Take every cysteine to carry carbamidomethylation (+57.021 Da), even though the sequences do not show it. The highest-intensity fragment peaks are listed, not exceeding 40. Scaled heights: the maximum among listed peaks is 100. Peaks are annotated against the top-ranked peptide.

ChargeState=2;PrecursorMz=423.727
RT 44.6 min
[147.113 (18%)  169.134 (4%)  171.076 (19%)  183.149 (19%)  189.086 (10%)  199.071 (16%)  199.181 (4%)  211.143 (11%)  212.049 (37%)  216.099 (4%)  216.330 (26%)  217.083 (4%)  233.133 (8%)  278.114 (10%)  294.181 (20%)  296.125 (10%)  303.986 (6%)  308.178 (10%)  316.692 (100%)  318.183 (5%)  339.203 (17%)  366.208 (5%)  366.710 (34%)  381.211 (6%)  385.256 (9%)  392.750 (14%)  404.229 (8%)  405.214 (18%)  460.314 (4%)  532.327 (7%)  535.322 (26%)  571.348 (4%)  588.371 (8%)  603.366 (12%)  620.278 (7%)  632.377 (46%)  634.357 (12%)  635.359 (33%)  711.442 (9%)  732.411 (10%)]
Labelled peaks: y3 +PLR (385.256), y4 +F (532.327), y5 +A (603.366), y6 +E (732.411), y6(2+) (366.710), a2 (216.099)
Matches:
1. NEAFPLR (prob. 0.90)
PTMs: none | Bond coverage: 4 of 6 | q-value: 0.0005 | Protein match: Alpha-mannosidase (MAN2A2, E1BGJ4) | Position in protein: 808-814 | Neutral mass: 845.439 Da | Residues the ladder does not order: P5-R7

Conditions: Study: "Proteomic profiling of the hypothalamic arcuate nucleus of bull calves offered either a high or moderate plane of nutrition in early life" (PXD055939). Species: Bos taurus. Recorded for this sample: material: hypothalamic arcuate nucleus. Enzyme used for proteolysis: trypsin. Data were collected with HCD fragmentation on Q Exactive HF.